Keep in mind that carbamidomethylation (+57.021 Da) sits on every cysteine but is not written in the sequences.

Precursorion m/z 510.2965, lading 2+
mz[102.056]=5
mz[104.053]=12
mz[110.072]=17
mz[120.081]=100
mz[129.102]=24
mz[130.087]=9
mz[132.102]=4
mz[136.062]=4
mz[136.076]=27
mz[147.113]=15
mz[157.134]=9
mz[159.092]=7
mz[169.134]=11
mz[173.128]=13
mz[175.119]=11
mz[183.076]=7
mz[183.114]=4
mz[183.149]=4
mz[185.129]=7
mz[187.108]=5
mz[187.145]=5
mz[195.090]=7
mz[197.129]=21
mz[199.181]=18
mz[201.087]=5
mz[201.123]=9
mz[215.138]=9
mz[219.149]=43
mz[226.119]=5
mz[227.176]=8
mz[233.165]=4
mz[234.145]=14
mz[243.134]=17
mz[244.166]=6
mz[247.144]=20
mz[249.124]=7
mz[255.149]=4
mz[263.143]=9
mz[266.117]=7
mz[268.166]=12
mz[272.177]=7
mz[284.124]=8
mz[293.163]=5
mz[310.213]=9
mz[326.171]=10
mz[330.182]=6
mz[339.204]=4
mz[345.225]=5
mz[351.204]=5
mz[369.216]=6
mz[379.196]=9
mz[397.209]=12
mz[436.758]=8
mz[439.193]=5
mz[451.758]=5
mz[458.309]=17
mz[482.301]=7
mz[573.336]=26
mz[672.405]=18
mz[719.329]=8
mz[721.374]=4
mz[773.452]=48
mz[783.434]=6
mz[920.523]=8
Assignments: y(1) +R 175.12, y(3) +IG 345.23, y(4) +I 458.31, y(5) +D 573.34, y(6) +V 672.41, y(7) +T 773.45, y(8) +F 920.52, b(2) +VF 247.14, y(8)-H2O^2 451.76, b(3)-H2O 330.18, a(2) 219.15, int TV-CO 173.13, int TV-H2O 183.11, int II-CO 199.18, int TV 201.12, int II 227.18, int FT 249.12, imm F 120.08
Peptide: VFTVDIIGR
Estimated confidence: very strong
Modifications: none | Calculated mass: 1018.5811 Da | Precursor mass error: -2.6 ppm | Backbone bonds with an ion: 7 of 8 | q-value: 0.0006 | Species: Saccharomyces cerevisiae

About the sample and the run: Material from Saccharomyces cerevisiae was analysed. Conditions of this sample: material: affinity-purified protein complexes from cell lysate; medium: YPD rich medium; time: grown to OD600 1.0; extract: anti-FLAG or IgG bead affinity purification, on-bead trypsin digest. Enzymatic digestion was performed using trypsin. Fragment spectra were generated by HCD and measured on Q Exactive HF.